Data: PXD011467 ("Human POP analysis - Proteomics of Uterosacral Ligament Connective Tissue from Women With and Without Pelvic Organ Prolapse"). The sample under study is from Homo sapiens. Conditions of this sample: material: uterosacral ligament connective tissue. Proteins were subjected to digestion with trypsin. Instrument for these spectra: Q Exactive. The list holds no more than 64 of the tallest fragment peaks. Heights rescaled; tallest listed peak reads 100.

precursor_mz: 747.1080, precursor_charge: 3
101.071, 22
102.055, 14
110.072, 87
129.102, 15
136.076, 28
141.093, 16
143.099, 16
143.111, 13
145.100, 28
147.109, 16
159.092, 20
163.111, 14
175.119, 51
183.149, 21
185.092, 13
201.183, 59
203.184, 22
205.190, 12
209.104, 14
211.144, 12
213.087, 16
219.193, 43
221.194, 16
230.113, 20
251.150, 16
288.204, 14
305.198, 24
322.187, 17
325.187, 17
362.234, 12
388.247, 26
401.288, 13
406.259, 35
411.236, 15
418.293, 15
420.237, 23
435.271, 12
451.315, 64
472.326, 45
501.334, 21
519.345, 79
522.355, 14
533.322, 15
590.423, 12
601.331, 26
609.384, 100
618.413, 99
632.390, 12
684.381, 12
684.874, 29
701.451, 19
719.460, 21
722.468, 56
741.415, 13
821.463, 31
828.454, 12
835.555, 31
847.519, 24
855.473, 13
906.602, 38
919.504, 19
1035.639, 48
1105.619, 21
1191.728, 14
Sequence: (+304.21)-TLVTQNSGVEALIHAILR 99%
Mods: an iTRAQ 8-plex tag on the N-terminus; Error: +0.8 ppm; Share of listed intensity explained: 56%; Bond coverage: 16 of 17; Taxon: Homo sapiens; Observed mass: 2238.302 Da
Fragment matches: 101.071 = imm(Q) | 102.055 = imm(E) | 110.072 = imm(H) | 175.119 = y1+ | 209.104 = internal HA | 230.113 = internal TQ | 251.150 = internal IH | 288.204 = y2+ | 305.198 = y5++ | 322.187 = internal IHA | 401.288 = y3+ | 406.259 = b1+ | 435.271 = internal ALIH | 472.326 = y4+ | 501.334 = b2-H2O+ | 519.345 = b2+ | 590.423 = a3+ | 609.384 = y5+ | 618.413 = b3+ | 701.451 = b4-H2O+ | 719.460 = b4+ | 722.468 = y6+ | 835.555 = y7+ | 847.519 = b5+ | 906.602 = y8+ | 1035.639 = y9+ | 1105.619 = b8+ | 1191.728 = y11+